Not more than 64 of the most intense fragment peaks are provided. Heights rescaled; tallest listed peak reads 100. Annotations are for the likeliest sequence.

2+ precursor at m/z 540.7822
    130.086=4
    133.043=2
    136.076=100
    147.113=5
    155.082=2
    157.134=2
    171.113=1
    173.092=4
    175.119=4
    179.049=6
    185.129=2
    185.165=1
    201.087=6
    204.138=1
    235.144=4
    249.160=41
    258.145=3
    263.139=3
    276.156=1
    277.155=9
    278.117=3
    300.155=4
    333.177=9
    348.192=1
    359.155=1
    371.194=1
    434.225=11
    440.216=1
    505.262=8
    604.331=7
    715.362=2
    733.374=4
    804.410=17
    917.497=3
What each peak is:
y1 147.113
y2 276.156
y3 333.177
y4 434.225
y5 505.262
y6 604.331
y7 733.374
y8 804.410
y9 917.497
b2 277.155
b3 348.192
y1-NH3 130.086
y2-H2O 258.145
y7-H2O 715.362
a2 249.160
internal AT-H2O 155.082
internal LA-CO 157.134
internal VA 171.113
internal AT 173.092
internal LA 185.129
internal AE 201.087
internal AEV 300.155
internal ATGE 359.155
internal AEVA 371.194
Y immonium 136.076
Putative IDs:
#1 YLAEVATGEK	0.99
Modified residues: none; Elemental formula: C48H77N11O17; Theoretical neutral mass: 1079.5499 Da; Mass error: -0.0 ppm; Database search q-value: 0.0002; Neutral mass: 1079.550 Da; Order not shown by the fragments: none

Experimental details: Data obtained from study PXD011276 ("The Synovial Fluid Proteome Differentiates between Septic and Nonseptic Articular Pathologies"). The sample analysed here came from Equus caballus. Proteins were digested with trypsin. The spectra were recorded on Q Exactive.